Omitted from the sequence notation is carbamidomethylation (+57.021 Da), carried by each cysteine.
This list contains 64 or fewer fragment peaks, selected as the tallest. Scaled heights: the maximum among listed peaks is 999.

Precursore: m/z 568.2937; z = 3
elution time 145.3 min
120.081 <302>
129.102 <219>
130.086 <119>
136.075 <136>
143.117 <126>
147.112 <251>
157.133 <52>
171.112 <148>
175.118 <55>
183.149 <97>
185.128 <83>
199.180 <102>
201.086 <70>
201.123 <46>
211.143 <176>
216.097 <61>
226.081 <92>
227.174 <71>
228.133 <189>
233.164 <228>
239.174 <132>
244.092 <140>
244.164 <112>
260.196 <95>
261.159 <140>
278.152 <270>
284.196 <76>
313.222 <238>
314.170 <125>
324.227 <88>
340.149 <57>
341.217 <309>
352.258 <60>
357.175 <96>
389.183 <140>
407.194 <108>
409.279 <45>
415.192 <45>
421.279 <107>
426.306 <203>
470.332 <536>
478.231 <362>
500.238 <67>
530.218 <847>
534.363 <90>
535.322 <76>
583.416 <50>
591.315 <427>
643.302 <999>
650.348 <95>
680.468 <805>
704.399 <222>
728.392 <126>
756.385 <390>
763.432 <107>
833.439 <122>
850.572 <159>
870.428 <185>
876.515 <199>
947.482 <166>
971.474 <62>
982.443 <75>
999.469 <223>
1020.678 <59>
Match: REEDLLNELLAEMK (0.99)
PTMs: none; Elemental formula: C72H123N19O26S; Theoretical neutral mass: 1701.8607 Da; Error: -0.9 ppm; Matched intensity: 56%; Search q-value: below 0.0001; Observed mass: 1701.859 Da; Residues the ladder does not order: R1-E3
Fragment annotation:
ion	m/z
b5	643.302
b4	530.218
y5	591.315
b6	756.385
y4	478.231
y2	278.152
y1	147.112
b8	999.469
y6	704.399
y1-H2O	129.102
LN internal	228.133
b7	870.428
y8	947.482
NE internal	244.092
y3-H2O	389.183
a6	728.392
LAE internal	314.170
y7	833.439
y1-NH3	130.086
y3	407.194
LL-CO internal	199.180
LNE internal	357.175
NE-H2O internal	226.081
LA internal	185.128
b8-NH3	982.443
LL internal	227.174
AE internal	201.086
b8++	500.238
a8	971.474
NE-CO internal	216.097
LA-CO internal	157.133
b3	415.192
Probable second peptide in the scan: LGLGIPLPLLK (2+), giving b2 171.112, y2 260.196, b3 284.196, b4 341.217, y4 470.332, y5 583.416, y6 680.468, y8 850.572, y10 1020.678

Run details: The sample was sourced from Sparus aurata. The sample: material: skin mucus; treatment: hypoxia. Protease used: trypsin. The instrument used was Q Exactive.